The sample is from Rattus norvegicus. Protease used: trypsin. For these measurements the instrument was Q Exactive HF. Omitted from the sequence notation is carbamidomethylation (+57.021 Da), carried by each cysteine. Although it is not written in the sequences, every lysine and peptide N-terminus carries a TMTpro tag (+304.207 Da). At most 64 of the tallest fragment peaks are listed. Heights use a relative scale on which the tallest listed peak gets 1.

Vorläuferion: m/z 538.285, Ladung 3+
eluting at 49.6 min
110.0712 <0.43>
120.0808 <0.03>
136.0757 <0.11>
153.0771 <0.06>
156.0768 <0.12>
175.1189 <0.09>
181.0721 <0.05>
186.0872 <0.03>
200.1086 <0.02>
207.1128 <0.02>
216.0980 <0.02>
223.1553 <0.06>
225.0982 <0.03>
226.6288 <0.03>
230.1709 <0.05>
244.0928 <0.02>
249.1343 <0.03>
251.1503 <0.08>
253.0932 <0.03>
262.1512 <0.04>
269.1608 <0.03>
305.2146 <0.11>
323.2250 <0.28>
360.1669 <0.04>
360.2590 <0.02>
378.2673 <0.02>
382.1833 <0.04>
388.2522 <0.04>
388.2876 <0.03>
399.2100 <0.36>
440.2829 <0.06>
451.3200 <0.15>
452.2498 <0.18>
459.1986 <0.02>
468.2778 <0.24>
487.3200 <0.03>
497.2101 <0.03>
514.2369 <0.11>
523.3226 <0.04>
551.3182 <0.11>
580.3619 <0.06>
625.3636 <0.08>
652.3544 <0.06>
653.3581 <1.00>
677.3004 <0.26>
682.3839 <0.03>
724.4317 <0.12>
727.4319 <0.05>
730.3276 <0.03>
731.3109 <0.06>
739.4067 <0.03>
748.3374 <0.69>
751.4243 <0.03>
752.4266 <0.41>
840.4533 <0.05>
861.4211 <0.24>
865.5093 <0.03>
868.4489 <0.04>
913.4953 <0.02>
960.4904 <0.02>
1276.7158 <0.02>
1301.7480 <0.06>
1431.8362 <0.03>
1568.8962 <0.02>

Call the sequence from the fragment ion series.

With a charge of 3+, the precursor at m/z 538.285 amounts to 1611.833 Da as a neutral molecule.

The y-ion series, read from the C-terminus, with a start of 19.018 (water plus a proton):
y1 175.1189: +156.1011 = R
y2 262.1512: +87.0323 = S
y3 399.2100: +137.0588 = H
y4 514.2369: +115.0269 = D
y5 677.3004: +163.0635 = Y
y6 748.3374: +71.0370 = A
y7 861.4211: +113.0837 = L/I
y8 960.4904: +99.0693 = V
Intact peptide (MH+) less the final y ion: 652.35 = a gap, left open

Series: b; read from: N-terminus; start: a proton (1.007):
b1 468.2778: +467.2705 = Y with the terminal +304.21
b3 653.3581: +185.0803 = a mass that would fit A + N, or G + Q
b4 752.4266: +99.0685 = V
b5 865.5093: +113.0827 = L/I

Putting the steps together: Y[gap 185.0803]VLAYDHSR. This is not a full sequence. Read L as L or I.

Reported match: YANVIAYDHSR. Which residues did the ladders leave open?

185.0803 Da is AN, whose residues add up to 185.080.
Peptide mass: 1611.833 Da (calculated).

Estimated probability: 0.99
Fragment matches: 653.36 = b(3) | 748.34 = y(6) | 110.07 = H immonium | 752.43 = b(4) | 399.21 = y(3) | 677.30 = y(5) | 861.42 = y(7) | 468.28 = b(1) | 724.43 = a(4) | 136.08 = Y immonium | 514.24 = y(4) | 305.21 = cleaved tag | 175.12 = y(1) | 625.36 = a(3) | 440.28 = a(1) | 731.31 = y(6)-NH3 | 382.18 = y(3)-NH3 | 262.15 = y(2) | 730.33 = y(6)-H2O | 186.09 = int. AN | 225.10 = int. HS | 253.09 = int. DH | 497.21 = y(4)-NH3 | 865.51 = b(5) | 960.49 = y(8) | 200.11 = y(3)++